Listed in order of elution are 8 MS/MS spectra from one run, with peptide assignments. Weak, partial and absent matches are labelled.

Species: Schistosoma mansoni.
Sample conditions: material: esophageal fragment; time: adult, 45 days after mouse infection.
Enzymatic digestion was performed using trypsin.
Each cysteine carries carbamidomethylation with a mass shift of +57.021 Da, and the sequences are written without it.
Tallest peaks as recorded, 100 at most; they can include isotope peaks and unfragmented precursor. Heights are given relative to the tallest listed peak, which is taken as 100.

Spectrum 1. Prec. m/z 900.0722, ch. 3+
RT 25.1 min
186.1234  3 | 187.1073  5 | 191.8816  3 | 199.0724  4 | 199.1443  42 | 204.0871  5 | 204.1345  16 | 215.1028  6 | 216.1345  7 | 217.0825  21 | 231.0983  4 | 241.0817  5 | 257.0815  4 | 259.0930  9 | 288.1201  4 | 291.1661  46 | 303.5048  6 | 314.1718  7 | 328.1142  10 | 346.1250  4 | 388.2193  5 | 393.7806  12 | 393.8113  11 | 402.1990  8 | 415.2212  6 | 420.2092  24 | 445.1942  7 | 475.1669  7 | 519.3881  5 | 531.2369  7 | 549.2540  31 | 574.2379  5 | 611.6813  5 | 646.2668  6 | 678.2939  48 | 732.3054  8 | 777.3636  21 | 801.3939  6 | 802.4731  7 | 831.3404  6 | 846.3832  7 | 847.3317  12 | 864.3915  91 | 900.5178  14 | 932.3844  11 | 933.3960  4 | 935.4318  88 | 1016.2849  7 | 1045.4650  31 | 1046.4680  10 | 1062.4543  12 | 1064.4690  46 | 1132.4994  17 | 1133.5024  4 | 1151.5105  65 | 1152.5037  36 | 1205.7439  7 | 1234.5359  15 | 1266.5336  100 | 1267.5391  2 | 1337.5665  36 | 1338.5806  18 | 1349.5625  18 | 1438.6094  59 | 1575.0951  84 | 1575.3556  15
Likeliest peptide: VVDTEEKEDSKTADSEASVEEESGK
Certainty: 0.99
Chemical formula: C108H176N28O52 | Intensity explained: 78% | Stretches of unproven order: E5-K7, E8-D9, G24-K25
What each peak is:
186.1234  y2-H2O+
187.1073  y2-NH3+
199.0724  DT-H2O internal
199.1443  b2+
204.1345  y2+
215.1028  VD internal
216.1345  SK internal
217.0825  DT internal
231.0983  TE internal
241.0817  EE-H2O internal
259.0930  EE internal
288.1201  TAD internal
291.1661  y3+
314.1718  b3+
328.1142  DTE-H2O internal
346.1250  DTE internal
388.2193  SKTA internal
402.1990  y4-H2O+
415.2212  b4+
420.2092  y4+
445.1942  VDTE internal
475.1669  DTEE internal
531.2369  y5-H2O+
549.2540  y5+
678.2939  y6+
777.3636  y7+
801.3939  b7+
846.3832  y8-H2O+
864.3915  y8+
935.4318  y9+
1045.4650  b9+
1046.4680  b9+ isotope
1064.4690  y10+
1132.4994  b10+
1133.5024  b10+ isotope
1151.5105  y11+
1152.5037  y11+ isotope
1266.5336  y12+
1267.5391  y12+ isotope
1337.5665  y13+
1338.5806  y13+ isotope
1438.6094  y14+

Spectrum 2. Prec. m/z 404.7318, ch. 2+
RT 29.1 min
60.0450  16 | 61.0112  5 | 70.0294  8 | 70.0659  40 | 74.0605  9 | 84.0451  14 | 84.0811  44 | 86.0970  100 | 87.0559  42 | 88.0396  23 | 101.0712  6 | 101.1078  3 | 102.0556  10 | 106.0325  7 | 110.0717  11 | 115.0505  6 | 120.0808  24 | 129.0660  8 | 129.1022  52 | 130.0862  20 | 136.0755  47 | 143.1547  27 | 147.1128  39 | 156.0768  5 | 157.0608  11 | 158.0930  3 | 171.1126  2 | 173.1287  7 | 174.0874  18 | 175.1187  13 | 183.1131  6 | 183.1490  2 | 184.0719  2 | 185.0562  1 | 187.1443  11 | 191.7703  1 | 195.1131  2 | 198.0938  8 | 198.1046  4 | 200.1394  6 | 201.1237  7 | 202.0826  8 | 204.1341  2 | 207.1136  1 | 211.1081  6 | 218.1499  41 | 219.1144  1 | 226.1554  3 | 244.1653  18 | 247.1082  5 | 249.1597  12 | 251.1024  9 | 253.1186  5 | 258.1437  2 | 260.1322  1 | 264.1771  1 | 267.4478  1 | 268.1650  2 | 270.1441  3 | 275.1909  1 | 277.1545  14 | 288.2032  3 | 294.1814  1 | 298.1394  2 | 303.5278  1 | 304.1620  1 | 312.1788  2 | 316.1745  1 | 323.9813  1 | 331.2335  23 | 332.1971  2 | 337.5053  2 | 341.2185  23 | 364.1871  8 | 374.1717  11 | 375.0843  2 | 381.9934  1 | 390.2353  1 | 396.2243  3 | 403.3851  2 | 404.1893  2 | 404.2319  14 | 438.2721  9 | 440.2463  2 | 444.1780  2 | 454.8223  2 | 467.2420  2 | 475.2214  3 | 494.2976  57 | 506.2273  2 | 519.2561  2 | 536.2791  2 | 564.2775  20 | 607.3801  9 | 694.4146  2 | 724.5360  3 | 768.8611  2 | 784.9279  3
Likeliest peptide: NSLYIAK
Certainty: 0.99
Chemical formula: C37H61N9O11 | Intensity explained: 55% | Species: Schistosoma mansoni | Stretches of unproven order: none
What each peak is:
60.0450  imm(S)
84.0811  imm(K-NH3)
86.0970  imm(L/I)
87.0559  a1+
101.1078  imm(K)
129.1022  y1-H2O+
130.0862  y1-NH3+
136.0755  imm(Y)
147.1128  y1+
174.0874  a2+
184.0719  b2-H2O+
185.0562  b2-NH3+
200.1394  y2-H2O+
201.1237  y2-NH3+
202.0826  b2+
218.1499  y2+
249.1597  LY-CO internal
277.1545  LY internal
298.1394  b3-NH3+
331.2335  y3+
364.1871  SLY internal
494.2976  y4+
607.3801  y5+
694.4146  y6+

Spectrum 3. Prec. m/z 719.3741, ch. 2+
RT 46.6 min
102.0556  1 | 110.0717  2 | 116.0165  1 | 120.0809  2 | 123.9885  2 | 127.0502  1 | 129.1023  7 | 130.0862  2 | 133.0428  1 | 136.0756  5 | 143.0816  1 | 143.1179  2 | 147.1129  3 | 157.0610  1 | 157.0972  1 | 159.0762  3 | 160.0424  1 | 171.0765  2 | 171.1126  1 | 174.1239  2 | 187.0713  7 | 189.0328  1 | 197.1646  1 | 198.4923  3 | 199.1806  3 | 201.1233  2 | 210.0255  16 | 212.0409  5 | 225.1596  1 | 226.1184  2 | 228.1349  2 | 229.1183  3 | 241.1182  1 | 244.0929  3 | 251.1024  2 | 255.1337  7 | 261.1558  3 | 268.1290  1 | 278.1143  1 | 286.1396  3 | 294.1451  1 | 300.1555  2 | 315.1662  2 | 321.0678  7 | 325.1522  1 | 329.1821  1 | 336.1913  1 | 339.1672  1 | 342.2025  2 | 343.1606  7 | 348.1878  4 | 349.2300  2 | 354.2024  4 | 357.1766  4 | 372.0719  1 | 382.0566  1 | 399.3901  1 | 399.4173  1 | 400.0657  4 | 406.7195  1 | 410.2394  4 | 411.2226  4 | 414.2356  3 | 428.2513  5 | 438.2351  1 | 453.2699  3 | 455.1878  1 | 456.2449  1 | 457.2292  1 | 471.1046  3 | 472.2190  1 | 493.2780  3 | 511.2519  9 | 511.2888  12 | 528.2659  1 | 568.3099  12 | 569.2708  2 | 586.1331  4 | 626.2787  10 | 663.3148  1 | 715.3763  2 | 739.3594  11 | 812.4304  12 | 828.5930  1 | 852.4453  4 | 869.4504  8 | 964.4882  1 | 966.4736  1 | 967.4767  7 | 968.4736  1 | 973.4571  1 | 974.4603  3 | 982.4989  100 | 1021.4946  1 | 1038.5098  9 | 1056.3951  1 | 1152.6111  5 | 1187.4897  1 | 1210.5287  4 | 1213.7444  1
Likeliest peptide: GEVIHEGMIPIDK
Certainty: 0.55
Alternative assignments: other - 0.45
What each peak is:
102.0556  imm(E)
110.0717  imm(H)
129.1023  y1-H2O+
130.0862  y1-NH3+
147.1129  y1+
159.0762  a2+
187.0713  b2+
268.1290  b3-H2O+
286.1396  b3+
966.4736  b9+
1152.6111  y10+

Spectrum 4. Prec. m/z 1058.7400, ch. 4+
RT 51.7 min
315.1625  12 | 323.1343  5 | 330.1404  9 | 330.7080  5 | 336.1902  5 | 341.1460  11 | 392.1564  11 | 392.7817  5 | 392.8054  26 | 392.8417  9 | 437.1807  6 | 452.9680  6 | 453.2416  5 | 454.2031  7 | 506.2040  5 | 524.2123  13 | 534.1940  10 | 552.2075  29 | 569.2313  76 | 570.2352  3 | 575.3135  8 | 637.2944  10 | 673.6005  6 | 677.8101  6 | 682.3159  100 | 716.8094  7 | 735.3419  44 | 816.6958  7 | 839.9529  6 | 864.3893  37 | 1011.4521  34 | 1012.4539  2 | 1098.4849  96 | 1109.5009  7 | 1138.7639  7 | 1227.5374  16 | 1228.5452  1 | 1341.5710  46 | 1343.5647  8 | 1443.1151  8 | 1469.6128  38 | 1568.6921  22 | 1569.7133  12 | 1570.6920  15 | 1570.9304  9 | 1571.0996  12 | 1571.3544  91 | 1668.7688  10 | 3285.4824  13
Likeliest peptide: (pyro)-QQTNNISNIQSSGTVGEKDSIHDQVVQNESFECSAELR
Certainty: 0.90
Chemical formula: C173H275N53O69S | Intensity explained: 62% | Stretches of unproven order: Q1-T3, S7-V25, S34-R38
What each peak is:
323.1343  b3-H2O+
330.1404  TNN internal
341.1460  b3+
437.1807  b4-H2O+
552.2075  b5-NH3+
569.2313  b5+
570.2352  b5+ isotope
575.3135  y5+
682.3159  b6+
735.3419  y6+
864.3893  y7+
1011.4521  y8+
1012.4539  y8+ isotope
1098.4849  y9+
1227.5374  y10+
1228.5452  y10+ isotope
1341.5710  y11+
1469.6128  y12+
1568.6921  y13+

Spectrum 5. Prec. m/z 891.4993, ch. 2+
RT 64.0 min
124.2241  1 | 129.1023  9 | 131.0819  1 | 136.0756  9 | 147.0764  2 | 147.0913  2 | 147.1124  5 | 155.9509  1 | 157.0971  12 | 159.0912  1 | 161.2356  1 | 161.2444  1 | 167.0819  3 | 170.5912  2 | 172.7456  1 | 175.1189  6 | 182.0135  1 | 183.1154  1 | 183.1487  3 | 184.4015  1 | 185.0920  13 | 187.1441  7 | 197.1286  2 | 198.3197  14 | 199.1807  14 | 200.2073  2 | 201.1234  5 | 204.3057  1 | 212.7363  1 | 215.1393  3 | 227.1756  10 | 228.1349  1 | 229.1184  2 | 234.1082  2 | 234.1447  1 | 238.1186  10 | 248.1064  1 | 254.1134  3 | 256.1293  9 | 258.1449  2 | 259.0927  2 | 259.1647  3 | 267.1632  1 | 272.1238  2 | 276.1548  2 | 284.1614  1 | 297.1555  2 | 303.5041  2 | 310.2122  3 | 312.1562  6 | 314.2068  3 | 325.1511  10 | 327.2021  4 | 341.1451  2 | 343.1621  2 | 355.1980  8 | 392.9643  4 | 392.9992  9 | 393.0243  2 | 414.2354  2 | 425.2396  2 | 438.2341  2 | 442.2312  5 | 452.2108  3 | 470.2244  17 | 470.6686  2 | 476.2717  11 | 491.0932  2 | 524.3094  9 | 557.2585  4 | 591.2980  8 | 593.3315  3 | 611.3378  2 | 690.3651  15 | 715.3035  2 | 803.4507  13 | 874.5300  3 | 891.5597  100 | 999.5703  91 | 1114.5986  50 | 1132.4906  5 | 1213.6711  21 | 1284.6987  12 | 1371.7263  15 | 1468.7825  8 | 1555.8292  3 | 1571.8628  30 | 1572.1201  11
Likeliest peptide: LLSPSAVDPVIVDSIEK
Certainty: 0.99
Chemical formula: C80H136N18O27 | Intensity explained: 59% | Stretches of unproven order: P9-V10, S14-I15
What each peak is:
129.1023  y1-H2O+
147.1124  y1+
157.0971  SP-CO internal
167.0819  SP-H2O internal
185.0920  SP internal
197.1286  PV internal
199.1807  a2+
201.1234  LS internal
227.1756  b2+
238.1186  PSA-H2O internal
254.1134  SPS-H2O internal
256.1293  PSA internal
258.1449  y2-H2O+
272.1238  SPS internal
276.1548  y2+
310.2122  PVI internal
312.1562  VDP internal
314.2068  b3+
343.1621  SPSA internal
355.1980  PSAV internal
425.2396  DPVI internal
470.2244  PSAVD internal
476.2717  y4+
524.3094  PVIVD internal
591.2980  y5+
611.3378  PVIVDS internal
690.3651  y6+
803.4507  y7+
999.5703  y9+
1114.5986  y10+
1213.6711  y11+
1284.6987  y12+
1371.7263  y13+
1468.7825  y14+
1555.8292  y15+

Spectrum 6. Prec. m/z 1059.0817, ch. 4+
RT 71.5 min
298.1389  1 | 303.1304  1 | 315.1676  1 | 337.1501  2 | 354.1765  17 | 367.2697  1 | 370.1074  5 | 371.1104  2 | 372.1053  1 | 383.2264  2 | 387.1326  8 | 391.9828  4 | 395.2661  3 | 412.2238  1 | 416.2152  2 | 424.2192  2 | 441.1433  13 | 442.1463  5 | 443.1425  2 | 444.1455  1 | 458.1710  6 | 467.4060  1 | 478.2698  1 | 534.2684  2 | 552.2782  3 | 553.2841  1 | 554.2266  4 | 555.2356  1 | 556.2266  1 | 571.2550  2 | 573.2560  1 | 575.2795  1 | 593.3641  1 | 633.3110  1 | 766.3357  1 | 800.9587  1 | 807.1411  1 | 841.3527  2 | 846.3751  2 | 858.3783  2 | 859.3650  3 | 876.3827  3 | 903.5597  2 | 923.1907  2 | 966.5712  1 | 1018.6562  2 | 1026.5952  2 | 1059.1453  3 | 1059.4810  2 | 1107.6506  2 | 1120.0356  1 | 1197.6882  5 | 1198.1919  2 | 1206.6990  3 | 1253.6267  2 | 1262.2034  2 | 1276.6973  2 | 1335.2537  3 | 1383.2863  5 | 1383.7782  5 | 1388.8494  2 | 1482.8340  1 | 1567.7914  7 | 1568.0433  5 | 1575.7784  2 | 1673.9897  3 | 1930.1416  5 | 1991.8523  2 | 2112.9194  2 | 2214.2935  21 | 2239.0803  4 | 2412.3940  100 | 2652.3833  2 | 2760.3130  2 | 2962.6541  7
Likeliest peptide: TSNLMNSQPALLPTPQQPTPSVGTVATIQLEVPRPPAIIR
Certainty: 0.60
Alternative assignments: other - 0.40
What each peak is:
303.1304  b3+
315.1676  SNL internal
354.1765  PQQ internal
395.2661  PALL internal
416.2152  b4+
424.2192  PTPQ internal
552.2782  PTPQQ internal
553.2841  PTPQQ internal isotope
593.3641  PALLPT internal
858.3783  b8-H2O+
859.3650  b8-NH3+
876.3827  b8+
1018.6562  y9+
1107.6506  y21++
1197.6882  y23-H2O++
1198.1919  y23-H2O++ isotope
1206.6990  y23++
1253.6267  b12-NH3+
1262.2034  y24-NH3++
1383.2863  y26++
1383.7782  y26++ isotope
1388.8494  y12+
1673.9897  y15+
2214.2935  y21+
2412.3940  y23+

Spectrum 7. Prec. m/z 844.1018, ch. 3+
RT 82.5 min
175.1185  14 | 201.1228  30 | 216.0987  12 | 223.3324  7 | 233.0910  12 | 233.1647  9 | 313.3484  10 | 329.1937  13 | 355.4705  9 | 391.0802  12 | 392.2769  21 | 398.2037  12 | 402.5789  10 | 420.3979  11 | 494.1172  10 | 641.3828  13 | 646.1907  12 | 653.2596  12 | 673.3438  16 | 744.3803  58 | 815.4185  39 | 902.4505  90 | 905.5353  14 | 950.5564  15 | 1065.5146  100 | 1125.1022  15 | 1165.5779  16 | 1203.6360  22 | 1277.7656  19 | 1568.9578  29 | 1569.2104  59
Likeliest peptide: SLNTIEFLREYVYSAACAIGPR
Certainty: 0.90
Chemical formula: C113H176N30O34S | Intensity explained: 59% | Stretches of unproven order: S1-L2, N3-E10, Y11-V12, C17-I19, G20-P21
What each peak is:
175.1185  y1+
201.1228  b2+
216.0987  NT internal
329.1937  y3+
398.2037  b4-H2O+
673.3438  y6+
744.3803  y7+
815.4185  y8+
902.4505  y9+
1065.5146  y10+
1165.5779  y20++
1203.6360  b10+

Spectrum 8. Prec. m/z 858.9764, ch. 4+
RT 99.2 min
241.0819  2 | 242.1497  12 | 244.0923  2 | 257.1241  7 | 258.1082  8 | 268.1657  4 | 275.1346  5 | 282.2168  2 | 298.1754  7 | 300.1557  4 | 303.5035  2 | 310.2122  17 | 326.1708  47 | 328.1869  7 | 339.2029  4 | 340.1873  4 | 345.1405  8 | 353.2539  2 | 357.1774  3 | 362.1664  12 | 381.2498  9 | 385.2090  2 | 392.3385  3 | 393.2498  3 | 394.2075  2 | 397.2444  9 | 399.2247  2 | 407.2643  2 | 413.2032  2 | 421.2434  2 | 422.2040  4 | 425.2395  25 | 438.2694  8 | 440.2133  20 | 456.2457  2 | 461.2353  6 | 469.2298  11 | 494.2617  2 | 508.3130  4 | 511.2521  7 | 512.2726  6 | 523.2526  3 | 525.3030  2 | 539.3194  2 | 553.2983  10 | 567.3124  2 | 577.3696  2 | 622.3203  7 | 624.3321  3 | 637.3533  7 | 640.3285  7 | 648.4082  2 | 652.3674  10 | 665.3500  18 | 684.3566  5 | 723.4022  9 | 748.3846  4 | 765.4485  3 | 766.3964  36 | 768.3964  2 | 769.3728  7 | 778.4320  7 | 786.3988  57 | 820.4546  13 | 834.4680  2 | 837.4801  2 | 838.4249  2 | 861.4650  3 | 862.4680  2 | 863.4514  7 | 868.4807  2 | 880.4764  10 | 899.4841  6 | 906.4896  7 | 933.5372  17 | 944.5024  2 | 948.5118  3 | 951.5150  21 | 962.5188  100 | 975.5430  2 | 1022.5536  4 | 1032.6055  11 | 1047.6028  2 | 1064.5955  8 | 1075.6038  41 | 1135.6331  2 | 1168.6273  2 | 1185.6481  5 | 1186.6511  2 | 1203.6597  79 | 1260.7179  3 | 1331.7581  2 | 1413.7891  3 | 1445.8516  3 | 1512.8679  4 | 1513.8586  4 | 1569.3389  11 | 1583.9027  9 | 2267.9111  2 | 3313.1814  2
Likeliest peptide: TPVPIEEPVIQPLVAPVAGDIVLDAIPEVVSQQ
Certainty: 0.99
Chemical formula: C157H258N36O49 | Intensity explained: 74% | Species: Schistosoma mansoni | Stretches of unproven order: T1-V3, P4-I5, P12-L13, P16-A25, P27-V29
What each peak is:
242.1497  IQ internal
244.0923  AGD internal
257.1241  y2-H2O+
258.1082  y2-NH3+
268.1657  VAP internal
275.1346  y2+
298.1754  b3+
300.1557  LDA internal
310.2122  VPI internal
326.1708  EPV internal
328.1869  DIV internal
339.2029  IQP internal
340.1873  PIE internal
345.1405  y3-NH3+
357.1774  AGDI internal
362.1664  y3+
381.2498  PLVA internal
385.2090  GDIV internal
399.2247  VLDA internal
407.2643  PVPI internal
425.2395  PEVV internal
438.2694  PVIQ internal
440.2133  PVAGD internal
461.2353  y4+
469.2298  PIEE internal
508.3130  b5+
512.2726  PEVVS internal
553.2983  PVAGDI internal
577.3696  PLVAPV internal
637.3533  b6+
640.3285  PEVVSQ internal
648.4082  PVIQPL internal
665.3500  PVPIEE internal
748.3846  b7-H2O+
766.3964  b7+
769.3728  y7-NH3+
786.3988  y7+
863.4514  b8+
899.4841  y8+
944.5024  b9-H2O+
962.5188  b9+
1047.6028  a10+
1075.6038  b10+
1185.6481  b11-H2O+
1186.6511  b11-H2O+ isotope
1203.6597  b11+
1413.7891  b13+
1512.8679  b14+
1513.8586  b14+ isotope
1583.9027  b15+